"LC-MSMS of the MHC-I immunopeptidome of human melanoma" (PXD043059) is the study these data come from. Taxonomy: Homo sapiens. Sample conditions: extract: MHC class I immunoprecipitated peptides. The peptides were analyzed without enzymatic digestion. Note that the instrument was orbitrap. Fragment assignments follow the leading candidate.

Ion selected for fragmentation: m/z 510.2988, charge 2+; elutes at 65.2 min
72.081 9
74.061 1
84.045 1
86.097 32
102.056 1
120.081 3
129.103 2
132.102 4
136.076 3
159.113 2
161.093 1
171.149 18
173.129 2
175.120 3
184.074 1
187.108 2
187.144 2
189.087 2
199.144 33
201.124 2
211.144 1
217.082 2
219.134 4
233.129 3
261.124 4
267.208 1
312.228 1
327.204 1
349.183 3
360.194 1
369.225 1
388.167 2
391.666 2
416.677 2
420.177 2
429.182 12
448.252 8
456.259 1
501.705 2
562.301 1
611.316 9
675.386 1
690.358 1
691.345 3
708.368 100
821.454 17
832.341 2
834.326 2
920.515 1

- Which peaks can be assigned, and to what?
  175.120 (y1), 349.183 (y3), 448.252 (y4), 611.316 (y5), 708.368 (y6), 821.454 (y7), 920.515 (y8), 199.144 (b2), 312.228 (b3), 690.358 (y6-H2O), 691.345 (y6-NH3), 171.149 (a2), 159.113 (int(VS-CO)), 187.108 (int(VS)), 211.144 (int(IP)), 233.129 (int(PY-CO)), 261.124 (int(PY)), 360.194 (int(PYV)), 72.081 (imm V), 86.097 (imm L/I), 136.076 (imm Y)

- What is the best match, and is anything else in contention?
  VVIPYVSSR, very high

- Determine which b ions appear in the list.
  b2 and b3.

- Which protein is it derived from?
  Acetoacetyl-CoA synthetase (AACS, Q86V21), residues 237 to 245.